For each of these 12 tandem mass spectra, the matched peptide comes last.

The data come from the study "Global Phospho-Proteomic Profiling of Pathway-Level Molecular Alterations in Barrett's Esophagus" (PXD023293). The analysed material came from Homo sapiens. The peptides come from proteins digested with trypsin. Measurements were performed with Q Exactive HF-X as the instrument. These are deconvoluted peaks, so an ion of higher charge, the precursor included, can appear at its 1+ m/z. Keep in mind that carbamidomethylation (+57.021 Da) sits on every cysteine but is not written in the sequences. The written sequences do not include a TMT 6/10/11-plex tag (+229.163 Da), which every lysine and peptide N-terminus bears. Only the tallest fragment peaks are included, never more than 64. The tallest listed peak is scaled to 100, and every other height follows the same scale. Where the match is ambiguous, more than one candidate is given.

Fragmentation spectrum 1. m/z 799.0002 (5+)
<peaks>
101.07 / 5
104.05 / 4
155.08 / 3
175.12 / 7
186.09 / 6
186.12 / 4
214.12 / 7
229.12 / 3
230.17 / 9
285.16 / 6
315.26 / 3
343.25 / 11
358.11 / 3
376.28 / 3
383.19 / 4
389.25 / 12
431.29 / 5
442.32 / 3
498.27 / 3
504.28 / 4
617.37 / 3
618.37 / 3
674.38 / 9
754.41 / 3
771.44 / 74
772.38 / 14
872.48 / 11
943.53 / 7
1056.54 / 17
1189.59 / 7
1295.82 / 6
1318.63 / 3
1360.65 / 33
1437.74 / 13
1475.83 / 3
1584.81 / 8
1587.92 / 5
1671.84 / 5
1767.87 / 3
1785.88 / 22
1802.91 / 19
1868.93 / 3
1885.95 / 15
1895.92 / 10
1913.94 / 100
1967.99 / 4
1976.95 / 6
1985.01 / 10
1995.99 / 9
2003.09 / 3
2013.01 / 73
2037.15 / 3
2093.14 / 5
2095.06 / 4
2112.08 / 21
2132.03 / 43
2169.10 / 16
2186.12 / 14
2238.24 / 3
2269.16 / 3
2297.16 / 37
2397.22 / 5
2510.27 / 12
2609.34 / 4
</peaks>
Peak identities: 101.07 [Imm-Q]; 104.05 [Imm-M]; 175.12 [y1]; 186.12 [y3-H2O 2+]; 230.17 [tag ion]; 285.16 [internal-VGQ]; 383.19 [internal-PGID]; 389.25 [y3]; 504.28 [y4]; 617.37 [y5]; 674.38 [y6]; 754.41 [y7-NH3]; 771.44 [y7]; 872.48 [y8]; 943.53 [y9]; 1189.59 [y11]; 1318.63 [y12]; 1437.74 [b8-CH4SO]; 1584.81 [b9-CH4SO]; 1671.84 [b10-CH4SO]; 1785.88 [b11-CH4SO]; 1913.94 [b12-CH4SO]; 1995.99 [p 2+]; 2013.01 [b13-CH4SO]; 2112.08 [b14-CH4SO]; 2169.10 [b15-CH4SO]; 2297.16 [b16-CH4SO]; 2510.27 [b18-CH4SO]; 2609.34 [b19-CH4SO]
Candidate: NHEEEM[Oxidation]KEFSNQVVGQVNVEMDATPGIDLTR
Confidence in the match: probable

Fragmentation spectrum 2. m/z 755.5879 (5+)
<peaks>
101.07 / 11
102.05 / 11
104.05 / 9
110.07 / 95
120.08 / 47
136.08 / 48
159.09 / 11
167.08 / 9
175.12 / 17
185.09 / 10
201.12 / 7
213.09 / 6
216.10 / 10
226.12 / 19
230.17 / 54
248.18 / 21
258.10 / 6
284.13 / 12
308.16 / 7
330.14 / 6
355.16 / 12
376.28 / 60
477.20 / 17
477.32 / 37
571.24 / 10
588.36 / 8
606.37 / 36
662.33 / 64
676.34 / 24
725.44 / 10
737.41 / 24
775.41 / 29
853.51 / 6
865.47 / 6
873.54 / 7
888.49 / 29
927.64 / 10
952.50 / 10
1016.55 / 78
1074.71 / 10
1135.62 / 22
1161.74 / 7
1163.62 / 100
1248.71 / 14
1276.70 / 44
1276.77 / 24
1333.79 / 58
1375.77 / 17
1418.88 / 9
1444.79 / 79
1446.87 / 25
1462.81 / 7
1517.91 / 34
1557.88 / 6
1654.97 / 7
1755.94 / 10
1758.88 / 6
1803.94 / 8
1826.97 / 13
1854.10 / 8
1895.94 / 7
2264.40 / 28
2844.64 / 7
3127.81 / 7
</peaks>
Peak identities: 101.07 [Imm-Q]; 102.05 [Imm-E]; 104.05 [Imm-M]; 110.07 [Imm-H]; 120.08 [Imm-F]; 136.08 [Imm-Y]; 167.08 [internal-PS-H2O]; 185.09 [internal-PS]; 201.12 [internal-SI]; 216.10 [internal-SQ]; 226.12 [b4 3+]; 230.17 [tag ion]; 355.16 [internal-EPQ]; 376.28 [y1]; 477.20 [internal-PSYE]; 477.32 [y2]; 571.24 [internal-PQETD]; 588.36 [y3-H2O]; 606.37 [y3]; 676.34 [b4]; 737.41 [y4]; 775.41 [b5]; 865.47 [y5]; 888.49 [b6]; 952.50 [y6]; 1016.55 [b7]; 1135.62 [a8]; 1163.62 [b8]; 1248.71 [a9]; 1276.70 [b9]; 1375.77 [b10]; 1444.79 [b11-H2O]; 1462.81 [b11]; 1557.88 [b12-H2O]
Candidate: GHDHVLQFLVSIPSYEPQETDSLSQMETK
Confidence in the match: confident

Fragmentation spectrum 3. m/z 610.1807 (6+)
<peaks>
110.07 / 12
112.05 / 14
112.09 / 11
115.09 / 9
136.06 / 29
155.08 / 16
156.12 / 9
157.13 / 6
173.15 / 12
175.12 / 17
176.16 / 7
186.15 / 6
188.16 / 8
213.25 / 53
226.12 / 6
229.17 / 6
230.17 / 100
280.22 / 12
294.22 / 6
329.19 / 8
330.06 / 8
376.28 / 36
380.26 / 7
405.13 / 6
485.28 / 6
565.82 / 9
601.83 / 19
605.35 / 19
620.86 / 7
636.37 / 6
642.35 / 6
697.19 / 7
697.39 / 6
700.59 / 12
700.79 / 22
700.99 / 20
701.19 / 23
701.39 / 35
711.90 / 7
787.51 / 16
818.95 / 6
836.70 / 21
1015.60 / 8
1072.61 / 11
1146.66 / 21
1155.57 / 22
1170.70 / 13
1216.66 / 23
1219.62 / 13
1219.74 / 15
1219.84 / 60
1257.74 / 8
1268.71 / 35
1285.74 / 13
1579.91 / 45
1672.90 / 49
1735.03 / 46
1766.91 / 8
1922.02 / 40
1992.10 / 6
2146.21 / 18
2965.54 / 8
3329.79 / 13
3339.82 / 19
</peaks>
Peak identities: 112.09 [Imm-R-NH3]; 226.12 [internal-PGA]; 230.17 [tag ion]; 294.22 [b1 2+]; 376.28 [y1]; 605.35 [y4]; 636.37 [y12 3+]; 711.90 [b12-NH3 2+]; 787.51 [b3]; 1015.60 [b7]; 1072.61 [b8]; 1257.74 [a10]; 1268.71 [b10-NH3]; 1285.74 [b10]; 1735.03 [y10]; 1922.02 [b18]; 2146.21 [y15]
Candidate: KAEGGGGGGRPGAPAAGDGKTEQKGGDK
Confidence in the match: probable

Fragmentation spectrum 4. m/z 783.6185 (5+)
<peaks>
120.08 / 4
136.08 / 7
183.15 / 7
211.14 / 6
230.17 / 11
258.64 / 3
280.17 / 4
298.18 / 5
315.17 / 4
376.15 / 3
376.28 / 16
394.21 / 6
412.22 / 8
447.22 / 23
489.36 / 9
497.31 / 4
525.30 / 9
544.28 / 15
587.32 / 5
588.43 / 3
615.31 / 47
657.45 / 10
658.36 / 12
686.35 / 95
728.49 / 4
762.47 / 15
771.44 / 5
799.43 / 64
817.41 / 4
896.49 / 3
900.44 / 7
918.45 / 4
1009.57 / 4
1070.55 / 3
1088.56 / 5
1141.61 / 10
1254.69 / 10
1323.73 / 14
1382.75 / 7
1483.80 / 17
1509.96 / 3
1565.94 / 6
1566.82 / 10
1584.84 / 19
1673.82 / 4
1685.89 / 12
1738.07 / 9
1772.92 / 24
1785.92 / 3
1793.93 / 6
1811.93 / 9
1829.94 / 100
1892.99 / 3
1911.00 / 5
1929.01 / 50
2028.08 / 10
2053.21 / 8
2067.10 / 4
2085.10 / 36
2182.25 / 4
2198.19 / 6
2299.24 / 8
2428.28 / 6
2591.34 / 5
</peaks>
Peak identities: 136.08 [Imm-Y]; 183.15 [internal-LP-CO]; 211.14 [internal-LP]; 230.17 [tag ion]; 280.17 [internal-PLS-H2O]; 298.18 [internal-PLS]; 315.17 [internal-LSN]; 376.28 [y1]; 412.22 [internal-PLSN]; 447.22 [b2]; 525.30 [internal-PLSNL]; 544.28 [b3]; 587.32 [a4]; 615.31 [b4]; 658.36 [a5]; 686.35 [b5]; 762.47 [y4]; 771.44 [a6]; 799.43 [b6]; 896.49 [b7]; 1009.57 [b8]; 1141.61 [y7]; 1254.69 [y8]; 1323.73 [b11]; 1382.75 [y9]; 1483.80 [y10]; 1584.84 [y11]; 1685.89 [y12]; 1772.92 [y13]; 1911.00 [y15-H2O]; 1929.01 [y15]; 2028.08 [y16]; 2198.19 [y18]; 2299.24 [y19]; 2428.28 [y20]; 2591.34 [y21]
Candidate: GCPAALPLSNLYETLGVVGSTTTQLYTDRTEK
Confidence in the match: confident

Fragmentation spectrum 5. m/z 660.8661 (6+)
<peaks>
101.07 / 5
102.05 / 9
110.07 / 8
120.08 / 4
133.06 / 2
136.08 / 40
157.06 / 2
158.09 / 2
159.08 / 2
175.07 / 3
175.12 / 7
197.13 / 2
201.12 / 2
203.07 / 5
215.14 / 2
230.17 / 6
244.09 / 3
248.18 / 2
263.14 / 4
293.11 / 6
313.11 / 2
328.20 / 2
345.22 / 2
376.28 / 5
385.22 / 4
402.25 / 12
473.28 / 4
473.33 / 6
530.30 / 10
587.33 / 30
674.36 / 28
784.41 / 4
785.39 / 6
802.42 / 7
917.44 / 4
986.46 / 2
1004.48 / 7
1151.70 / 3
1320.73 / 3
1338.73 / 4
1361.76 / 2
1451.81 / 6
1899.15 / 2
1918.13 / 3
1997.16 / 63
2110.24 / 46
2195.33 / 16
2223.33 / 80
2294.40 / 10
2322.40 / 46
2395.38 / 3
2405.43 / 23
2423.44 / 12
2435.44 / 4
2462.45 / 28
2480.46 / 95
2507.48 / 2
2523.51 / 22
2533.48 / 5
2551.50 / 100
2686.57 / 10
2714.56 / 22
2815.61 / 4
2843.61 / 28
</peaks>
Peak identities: 101.07 [Imm-Q]; 102.05 [Imm-E]; 110.07 [Imm-H]; 136.08 [Imm-Y]; 158.09 [y1-NH3]; 159.08 [internal-TG]; 175.07 [internal-SD-CO]; 175.12 [y1]; 201.12 [internal-VT]; 203.07 [internal-SD]; 230.17 [tag ion]; 244.09 [internal-DQ]; 293.11 [internal-YE]; 328.20 [y3-NH3]; 345.22 [y3]; 385.22 [y4-NH3]; 402.25 [y4]; 473.28 [y5]; 530.30 [y6]; 587.33 [y7]; 674.36 [y8]; 784.41 [y9-H2O]; 785.39 [y9-NH3]; 802.42 [y9]; 917.44 [y10]; 986.46 [y11-H2O]; 1004.48 [y11]; 1320.73 [p 3+]; 1997.16 [b10]; 2110.24 [b11]; 2195.33 [a12]; 2223.33 [b12]; 2294.40 [a13]; 2322.40 [b13]; 2405.43 [b14-H2O]; 2423.44 [b14]; 2462.45 [b15-H2O]; 2480.46 [b15]; 2523.51 [a16]; 2533.48 [b16-H2O]; 2551.50 [b16]; 2686.57 [a17]; 2714.56 [b17]; 2815.61 [a18]; 2843.61 [b18]
Candidate: KCLREEIHKDLLVTGAYEISDQSGGAGGLR
Confidence in the match: confident

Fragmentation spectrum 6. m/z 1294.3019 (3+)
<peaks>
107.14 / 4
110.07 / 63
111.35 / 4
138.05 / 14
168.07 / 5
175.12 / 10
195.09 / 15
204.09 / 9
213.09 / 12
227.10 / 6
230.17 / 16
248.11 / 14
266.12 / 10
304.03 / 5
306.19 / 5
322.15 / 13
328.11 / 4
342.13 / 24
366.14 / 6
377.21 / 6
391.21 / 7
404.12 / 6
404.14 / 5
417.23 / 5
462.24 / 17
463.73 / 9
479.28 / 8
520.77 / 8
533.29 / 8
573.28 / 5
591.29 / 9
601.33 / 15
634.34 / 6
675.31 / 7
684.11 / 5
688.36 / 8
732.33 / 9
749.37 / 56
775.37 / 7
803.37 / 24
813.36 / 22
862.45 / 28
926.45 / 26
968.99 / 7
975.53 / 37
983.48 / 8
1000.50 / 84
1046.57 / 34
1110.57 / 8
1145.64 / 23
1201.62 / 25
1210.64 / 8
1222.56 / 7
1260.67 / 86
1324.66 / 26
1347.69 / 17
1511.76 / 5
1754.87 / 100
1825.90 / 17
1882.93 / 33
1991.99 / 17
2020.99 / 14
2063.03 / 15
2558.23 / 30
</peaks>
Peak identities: 110.07 [Imm-H]; 175.12 [y1]; 230.17 [tag ion]; 266.12 [internal-HGA]; 328.11 [internal-DPD]; 342.13 [internal-PDE]; 377.21 [b1]; 391.21 [internal-PVHG]; 462.24 [internal-PVHGA]; 533.29 [b3-CH4SO]; 601.33 [y5]; 634.34 [b4-CH4SO]; 675.31 [internal-PDEPVH]; 688.36 [y6]; 749.37 [b5-CH4SO]; 813.36 [b5]; 862.45 [b6-CH4SO]; 926.45 [b6]; 975.53 [b7-CH4SO]; 983.48 [y9-NH3]; 1000.50 [y9]; 1046.57 [b8-CH4SO]; 1110.57 [b8]; 1145.64 [b9-CH4SO]; 1260.67 [b10-CH4SO]; 1324.66 [b10]; 1347.69 [y12]; 1754.87 [y15]; 1825.90 [y16]; 1882.93 [y17]; 1991.99 [b17-CH4SO]; 2063.03 [b18-CH4SO]
Candidate: M[Oxidation]GYTDILAVDPDEPVHGAPFYFSLPNTSPEISR
Confidence in the match: probable

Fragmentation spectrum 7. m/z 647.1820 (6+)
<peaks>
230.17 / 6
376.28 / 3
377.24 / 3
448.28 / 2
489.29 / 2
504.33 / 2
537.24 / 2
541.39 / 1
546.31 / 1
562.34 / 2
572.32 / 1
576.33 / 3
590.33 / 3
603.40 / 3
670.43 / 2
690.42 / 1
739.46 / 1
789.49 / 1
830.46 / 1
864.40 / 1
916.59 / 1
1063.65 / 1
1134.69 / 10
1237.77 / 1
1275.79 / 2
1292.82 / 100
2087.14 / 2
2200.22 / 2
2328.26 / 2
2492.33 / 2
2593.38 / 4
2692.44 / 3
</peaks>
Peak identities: 230.17 [tag ion]; 376.28 [y1]; 489.29 [b3]; 562.34 [a4]; 572.32 [b4-H2O]; 590.33 [b4]; 1237.77 [y7]; 2087.14 [y14]; 2200.22 [y15]; 2492.33 [y17]; 2593.38 [y18]; 2692.44 [y19]
Candidate: TTGTPPDSSLVTYELHSRPEQDKFSQAAK
Confidence in the match: probable

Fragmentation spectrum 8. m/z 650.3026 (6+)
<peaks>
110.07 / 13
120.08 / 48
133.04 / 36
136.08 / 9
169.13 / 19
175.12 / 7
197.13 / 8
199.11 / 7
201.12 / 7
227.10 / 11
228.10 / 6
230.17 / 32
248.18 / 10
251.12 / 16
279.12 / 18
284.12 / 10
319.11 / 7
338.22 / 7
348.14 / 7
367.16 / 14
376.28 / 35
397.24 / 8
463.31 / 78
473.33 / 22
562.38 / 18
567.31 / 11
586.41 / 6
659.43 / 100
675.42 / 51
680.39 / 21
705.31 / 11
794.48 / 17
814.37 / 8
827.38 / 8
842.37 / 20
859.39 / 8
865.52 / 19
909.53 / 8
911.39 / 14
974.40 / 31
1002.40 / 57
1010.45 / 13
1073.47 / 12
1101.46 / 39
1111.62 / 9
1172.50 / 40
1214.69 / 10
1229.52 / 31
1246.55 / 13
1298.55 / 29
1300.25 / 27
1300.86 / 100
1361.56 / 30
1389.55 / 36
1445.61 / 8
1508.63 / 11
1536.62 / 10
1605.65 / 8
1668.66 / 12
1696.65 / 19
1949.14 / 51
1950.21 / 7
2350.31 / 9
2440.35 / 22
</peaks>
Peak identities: 110.07 [Imm-H]; 120.08 [Imm-F]; 133.04 [Imm-C(cam)]; 230.17 [tag ion]; 284.12 [internal-PEG]; 319.11 [internal-TGC]; 376.28 [y1]; 463.31 [y2]; 562.38 [y3]; 659.43 [y4]; 705.31 [b4]; 814.37 [a5]; 842.37 [b5]; 974.40 [a6]; 1002.40 [b6]; 1073.47 [a7]; 1101.46 [b7]; 1172.50 [b8]; 1229.52 [b9]; 1361.56 [a10]; 1389.55 [b10]; 1508.63 [a11]; 1536.62 [b11]; 1668.66 [a12]; 1696.65 [b12]
Candidate: ACEDHCVAGCFCPEGTVLDDIGQTGCVPVSK
Confidence in the match: probable

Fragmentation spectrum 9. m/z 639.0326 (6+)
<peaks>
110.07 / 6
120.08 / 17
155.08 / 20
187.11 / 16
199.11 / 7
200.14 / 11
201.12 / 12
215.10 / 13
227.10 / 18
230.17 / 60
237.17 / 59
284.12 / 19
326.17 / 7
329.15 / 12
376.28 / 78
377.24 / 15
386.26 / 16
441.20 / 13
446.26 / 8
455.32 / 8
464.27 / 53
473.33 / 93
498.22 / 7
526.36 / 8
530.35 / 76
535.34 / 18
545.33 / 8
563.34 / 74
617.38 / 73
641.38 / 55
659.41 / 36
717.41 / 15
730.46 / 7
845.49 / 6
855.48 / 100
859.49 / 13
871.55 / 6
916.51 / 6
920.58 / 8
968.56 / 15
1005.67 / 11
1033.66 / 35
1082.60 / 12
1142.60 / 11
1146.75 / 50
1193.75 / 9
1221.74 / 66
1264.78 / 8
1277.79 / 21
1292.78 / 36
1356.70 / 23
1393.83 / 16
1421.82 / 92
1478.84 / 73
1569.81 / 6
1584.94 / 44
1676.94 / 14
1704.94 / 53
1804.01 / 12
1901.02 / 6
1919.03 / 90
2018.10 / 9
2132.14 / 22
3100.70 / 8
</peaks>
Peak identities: 120.08 [Imm-F]; 155.08 [internal-PG]; 187.11 [internal-SV]; 199.11 [internal-PE-CO]; 201.12 [internal-IS]; 215.10 [internal-VD]; 227.10 [internal-PE]; 230.17 [tag ion]; 237.17 [y2 2+]; 284.12 [internal-EGP]; 326.17 [internal-PEV]; 329.15 [internal-DVN]; 376.28 [y1]; 377.24 [b1]; 441.20 [internal-PEVD]; 446.26 [b2-H2O]; 455.32 [y2-H2O]; 464.27 [b2]; 473.33 [y2]; 526.36 [internal-PKA]; 530.35 [y3]; 535.34 [a3]; 545.33 [b3-H2O]; 563.34 [b3]; 617.38 [y4]; 641.38 [internal-PKAD]; 659.41 [internal-PGFK]; 717.41 [b5]; 730.46 [y5]; 845.49 [y6]; 855.48 [internal-PKADVD]; 859.49 [internal-PGFKAE]; 1193.75 [a7]; 1221.74 [b7]; 1264.78 [a8]; 1292.78 [b8]; 1393.83 [a9]; 1421.82 [b9]; 1478.84 [b10]; 1584.94 [y11]; 1676.94 [a12]; 1704.94 [b12]; 1804.01 [b13]; 1901.02 [b14-H2O]; 1919.03 [b14]; 2018.10 [b15]; 2132.14 [b16]
Candidate: FSVPGFKAEGPEVDVNLPKADVDISGPK
Confidence in the match: confident

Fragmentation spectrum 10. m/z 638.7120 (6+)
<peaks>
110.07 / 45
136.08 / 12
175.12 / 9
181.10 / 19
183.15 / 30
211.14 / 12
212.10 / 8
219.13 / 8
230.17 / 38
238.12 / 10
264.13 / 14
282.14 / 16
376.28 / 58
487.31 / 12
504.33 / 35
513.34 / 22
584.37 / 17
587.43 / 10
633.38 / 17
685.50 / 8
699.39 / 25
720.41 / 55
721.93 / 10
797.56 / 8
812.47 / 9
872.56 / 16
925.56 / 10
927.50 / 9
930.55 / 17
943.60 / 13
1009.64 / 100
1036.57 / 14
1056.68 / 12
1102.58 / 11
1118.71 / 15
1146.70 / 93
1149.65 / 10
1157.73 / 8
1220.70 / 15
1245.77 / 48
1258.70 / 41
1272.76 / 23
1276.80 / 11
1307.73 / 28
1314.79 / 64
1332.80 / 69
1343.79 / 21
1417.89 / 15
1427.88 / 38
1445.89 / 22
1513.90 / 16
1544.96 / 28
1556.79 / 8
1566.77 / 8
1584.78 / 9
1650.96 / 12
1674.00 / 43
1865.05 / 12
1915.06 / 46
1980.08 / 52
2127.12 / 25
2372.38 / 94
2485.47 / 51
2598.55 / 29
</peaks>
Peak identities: 110.07 [Imm-H]; 183.15 [internal-PL-CO]; 211.14 [internal-PL]; 230.17 [tag ion]; 376.28 [y1]; 487.31 [y2-NH3]; 504.33 [y2]; 587.43 [b1]; 633.38 [y3]; 699.39 [internal-EPKD]; 720.41 [y4]; 797.56 [b3]; 812.47 [internal-PKDEI]; 925.56 [internal-PKDEIL]; 930.55 [y6]; 1009.64 [b5]; 1118.71 [a6]; 1146.70 [b6]; 1245.77 [b7]; 1314.79 [b8-H2O]; 1332.80 [b8]; 1417.89 [a9]; 1427.88 [b9-H2O]; 1445.89 [b9]; 1544.96 [b10]; 1674.00 [b11]; 2372.38 [b15]; 2485.47 [b16]; 2598.55 [b17]
Candidate: KPLPDHVSIVEPKDEILPTTPISEQK
Confidence in the match: confident

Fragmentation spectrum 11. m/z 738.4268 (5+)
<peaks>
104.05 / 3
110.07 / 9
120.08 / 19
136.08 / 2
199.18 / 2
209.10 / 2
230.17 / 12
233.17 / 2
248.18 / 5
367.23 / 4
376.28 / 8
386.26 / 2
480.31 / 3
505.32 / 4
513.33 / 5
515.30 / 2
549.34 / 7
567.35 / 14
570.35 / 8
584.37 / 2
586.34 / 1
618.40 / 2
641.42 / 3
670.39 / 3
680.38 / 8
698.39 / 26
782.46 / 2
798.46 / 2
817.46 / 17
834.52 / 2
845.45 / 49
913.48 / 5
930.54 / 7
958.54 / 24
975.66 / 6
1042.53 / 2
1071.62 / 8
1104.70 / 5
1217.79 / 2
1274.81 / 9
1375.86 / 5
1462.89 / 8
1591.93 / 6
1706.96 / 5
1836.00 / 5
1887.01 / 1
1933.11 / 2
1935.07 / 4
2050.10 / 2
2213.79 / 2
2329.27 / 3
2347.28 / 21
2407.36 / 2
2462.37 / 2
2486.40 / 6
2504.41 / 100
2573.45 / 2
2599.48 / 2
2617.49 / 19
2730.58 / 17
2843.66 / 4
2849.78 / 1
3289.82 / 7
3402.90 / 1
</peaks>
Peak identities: 104.05 [Imm-M]; 110.07 [Imm-H]; 120.08 [Imm-F]; 230.17 [tag ion]; 367.23 [b1]; 376.28 [y1]; 480.31 [b2]; 505.32 [y2]; 549.34 [b3-H2O]; 567.35 [b3]; 570.35 [internal-PKD]; 618.40 [y3]; 670.39 [a4]; 680.38 [b4-H2O]; 698.39 [b4]; 798.46 [internal-PKDVE]; 817.46 [a5]; 845.45 [b5]; 913.48 [internal-PKDVED]; 930.54 [a6]; 958.54 [b6]; 975.66 [y4]; 1071.62 [b7]; 1104.70 [y5]; 1217.79 [y6]; 1274.81 [y7]; 1375.86 [y8]; 1462.89 [y9]; 1591.93 [y10]; 1706.96 [y11]; 1836.00 [y12]; 1935.07 [y13]; 2050.10 [y14]; 2407.36 [y15]; 2486.40 [y16-H2O]; 2504.41 [y16]; 2599.48 [y17-H2O]; 2617.49 [y17]; 2730.58 [y18]; 2843.66 [y19]
Candidate: HLSMFILLPKDVEDESTGLEKIEK
Confidence in the match: confident

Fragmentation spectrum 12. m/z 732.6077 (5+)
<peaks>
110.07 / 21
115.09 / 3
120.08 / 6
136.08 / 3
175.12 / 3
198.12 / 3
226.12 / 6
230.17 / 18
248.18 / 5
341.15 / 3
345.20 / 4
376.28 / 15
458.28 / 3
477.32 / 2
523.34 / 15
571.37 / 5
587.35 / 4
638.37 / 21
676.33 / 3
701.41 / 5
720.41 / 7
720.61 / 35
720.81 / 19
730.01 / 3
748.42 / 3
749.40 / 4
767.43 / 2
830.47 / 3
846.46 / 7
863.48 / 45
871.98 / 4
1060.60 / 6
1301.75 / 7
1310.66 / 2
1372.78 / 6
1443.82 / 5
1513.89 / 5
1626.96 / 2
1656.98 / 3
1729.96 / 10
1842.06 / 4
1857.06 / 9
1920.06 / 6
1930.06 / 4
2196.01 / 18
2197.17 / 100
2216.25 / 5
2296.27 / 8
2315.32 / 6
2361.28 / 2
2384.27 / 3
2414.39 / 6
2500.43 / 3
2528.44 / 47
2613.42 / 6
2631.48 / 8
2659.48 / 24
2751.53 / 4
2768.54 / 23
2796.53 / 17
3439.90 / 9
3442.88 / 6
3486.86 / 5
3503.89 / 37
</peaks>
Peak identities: 110.07 [Imm-H]; 120.08 [Imm-F]; 230.17 [tag ion]; 341.15 [internal-PQD]; 345.20 [b1]; 376.28 [y1]; 458.28 [b2]; 523.34 [y2]; 571.37 [b3]; 638.37 [y3]; 701.41 [internal-DEKV]; 748.42 [y4-H2O]; 749.40 [y4-NH3]; 830.47 [b5]; 846.46 [y5-NH3]; 863.48 [y5]; 1729.96 [b11]; 1930.06 [y12]; 2216.25 [b13]; 2315.32 [b14]; 2414.39 [b15]; 2500.43 [a16]; 2528.44 [b16]; 2631.48 [a17]; 2659.48 [b17]; 2768.54 [a18]; 2796.53 [b18]
Candidate: DILMQIGKQEDEKVVNMHPQDFK
Confidence in the match: confident